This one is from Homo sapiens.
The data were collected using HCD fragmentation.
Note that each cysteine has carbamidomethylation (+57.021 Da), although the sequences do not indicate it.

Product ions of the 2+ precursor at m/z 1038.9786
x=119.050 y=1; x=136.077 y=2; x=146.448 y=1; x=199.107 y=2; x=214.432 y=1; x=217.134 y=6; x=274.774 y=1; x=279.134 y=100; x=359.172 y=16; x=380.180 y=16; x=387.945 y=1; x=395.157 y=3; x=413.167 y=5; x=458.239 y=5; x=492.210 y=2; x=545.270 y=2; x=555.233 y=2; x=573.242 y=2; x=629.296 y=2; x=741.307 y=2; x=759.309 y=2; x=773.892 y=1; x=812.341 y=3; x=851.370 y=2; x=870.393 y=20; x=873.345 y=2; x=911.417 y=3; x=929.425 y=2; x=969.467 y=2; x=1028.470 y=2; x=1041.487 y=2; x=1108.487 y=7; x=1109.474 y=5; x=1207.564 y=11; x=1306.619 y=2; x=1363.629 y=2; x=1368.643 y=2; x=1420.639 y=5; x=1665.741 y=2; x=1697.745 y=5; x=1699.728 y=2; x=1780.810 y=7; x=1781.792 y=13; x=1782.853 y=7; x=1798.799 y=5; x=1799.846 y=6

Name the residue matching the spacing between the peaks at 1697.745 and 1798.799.
Here the gap is 101.054, a match for threonine (T) with its residue mass of 101.048.

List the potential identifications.
* [Gln->pyro-Glu]-QDVSPFNVVAWHGNYTPY (99%)

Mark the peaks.
imm(Y) = 136.077, int(TP) = 199.107, y2 = 279.134, int(PFN) = 359.172, y3 = 380.180, b4-H2O = 395.157, b4 = 413.167, int(PFNV) = 458.239, b5-H2O = 492.210, y7 = 851.370, b8 = 870.393, b9 = 969.467, y9 = 1108.487, y10 = 1207.564, y11 = 1306.619, b12 = 1363.629, b13 = 1420.639, b15 = 1697.745, b16-H2O = 1780.810, b16-NH3 = 1781.792, b16 = 1798.799

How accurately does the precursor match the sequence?
Taking 1038.9761 as the calculated m/z, the error equals +2.4 ppm.